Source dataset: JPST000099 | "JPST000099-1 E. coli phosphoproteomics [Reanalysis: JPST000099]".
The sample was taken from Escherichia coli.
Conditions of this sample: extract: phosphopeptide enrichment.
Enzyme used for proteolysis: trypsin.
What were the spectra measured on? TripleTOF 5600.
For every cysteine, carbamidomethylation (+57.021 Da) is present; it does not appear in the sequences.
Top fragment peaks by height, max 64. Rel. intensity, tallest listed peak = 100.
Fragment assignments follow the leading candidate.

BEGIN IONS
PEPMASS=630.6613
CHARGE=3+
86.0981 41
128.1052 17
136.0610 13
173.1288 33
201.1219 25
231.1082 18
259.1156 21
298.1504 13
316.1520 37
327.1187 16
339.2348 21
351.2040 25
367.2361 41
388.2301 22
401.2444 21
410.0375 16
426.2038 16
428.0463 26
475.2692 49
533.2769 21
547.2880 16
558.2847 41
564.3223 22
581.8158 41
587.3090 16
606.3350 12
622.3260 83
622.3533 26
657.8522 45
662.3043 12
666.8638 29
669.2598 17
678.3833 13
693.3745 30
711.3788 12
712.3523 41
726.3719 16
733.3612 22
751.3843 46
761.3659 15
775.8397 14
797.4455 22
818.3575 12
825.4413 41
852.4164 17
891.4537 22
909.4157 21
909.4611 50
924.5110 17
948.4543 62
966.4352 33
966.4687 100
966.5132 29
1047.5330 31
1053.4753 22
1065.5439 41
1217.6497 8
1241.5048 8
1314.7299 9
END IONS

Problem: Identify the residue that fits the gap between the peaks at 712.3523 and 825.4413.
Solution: Measured gap 113.0890 versus residue mass 113.0841: a match to leucine or isoleucine (L/I).

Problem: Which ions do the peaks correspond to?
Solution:
y3 388.2301
y4 475.2692
y5 622.3260
y6 751.3843
y7 852.4164
y8 909.4611
y9 966.4687
y10 1065.5439
y10++ 533.2769
y13++ 666.8638
b2 201.1219
b3 316.1520
b5 558.2847
b7 712.3523
b8 825.4413
b9 924.5110
y6-H2O 733.3612
y8-H2O 891.4537
y9-H2O 948.4543
y10-H2O 1047.5330
y12-H2O 1217.6497
y13-H2O++ 657.8522
a2 173.1288
a8 797.4455
int PGLV 367.2361
immonium L/I 86.0981

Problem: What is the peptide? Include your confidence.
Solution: VTDIEPGLVGGTEFSNVR
Confidence: very strong

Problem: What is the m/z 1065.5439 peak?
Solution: m/z 1065.5439: y10, the last 10 residues (VGGTEFSNVR), charge 1+.